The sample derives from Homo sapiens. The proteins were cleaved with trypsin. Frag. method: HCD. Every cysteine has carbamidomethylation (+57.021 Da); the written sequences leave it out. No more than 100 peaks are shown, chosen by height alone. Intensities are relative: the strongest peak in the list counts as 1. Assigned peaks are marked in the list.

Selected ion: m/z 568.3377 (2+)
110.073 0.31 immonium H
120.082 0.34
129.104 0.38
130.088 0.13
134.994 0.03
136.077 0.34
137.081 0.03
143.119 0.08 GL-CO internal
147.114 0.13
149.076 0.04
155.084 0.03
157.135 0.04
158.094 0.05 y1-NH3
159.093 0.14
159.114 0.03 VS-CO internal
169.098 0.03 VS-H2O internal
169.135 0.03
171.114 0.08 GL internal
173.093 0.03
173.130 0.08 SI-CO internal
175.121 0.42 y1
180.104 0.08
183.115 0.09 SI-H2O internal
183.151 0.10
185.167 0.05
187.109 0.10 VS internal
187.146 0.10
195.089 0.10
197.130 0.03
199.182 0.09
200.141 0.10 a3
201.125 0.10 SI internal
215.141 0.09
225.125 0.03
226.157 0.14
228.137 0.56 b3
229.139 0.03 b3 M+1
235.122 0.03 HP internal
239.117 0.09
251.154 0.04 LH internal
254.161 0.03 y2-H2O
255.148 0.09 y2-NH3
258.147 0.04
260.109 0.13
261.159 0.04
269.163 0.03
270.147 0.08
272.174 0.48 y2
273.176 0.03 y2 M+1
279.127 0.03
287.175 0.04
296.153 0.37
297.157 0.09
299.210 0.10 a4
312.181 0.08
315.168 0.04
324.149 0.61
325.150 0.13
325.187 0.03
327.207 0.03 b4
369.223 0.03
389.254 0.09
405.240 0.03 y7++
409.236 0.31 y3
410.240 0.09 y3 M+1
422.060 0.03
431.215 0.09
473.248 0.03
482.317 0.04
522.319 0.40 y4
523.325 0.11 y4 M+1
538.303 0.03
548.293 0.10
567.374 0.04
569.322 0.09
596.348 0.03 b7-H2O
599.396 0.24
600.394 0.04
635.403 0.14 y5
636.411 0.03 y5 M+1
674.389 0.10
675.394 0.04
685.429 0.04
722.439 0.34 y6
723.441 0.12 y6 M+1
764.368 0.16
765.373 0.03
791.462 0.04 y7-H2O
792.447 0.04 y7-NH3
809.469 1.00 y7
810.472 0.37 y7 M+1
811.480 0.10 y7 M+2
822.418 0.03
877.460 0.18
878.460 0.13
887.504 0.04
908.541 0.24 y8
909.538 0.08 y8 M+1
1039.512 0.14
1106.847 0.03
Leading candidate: GGLVSSILHPR
Probability: 0.99
Elemental formula: C50H86N16O14
Error: +8.7 ppm
Backbone bonds with an ion: 8 of 10
Source protein: Polyamine-transporting ATPase 13A2 (ATP13A2, Q9NQ11)
Residues: 405-415
Protein's organism: Homo sapiens
Precursor neutral mass: 1134.661 Da
Order taken from the database: G1-L3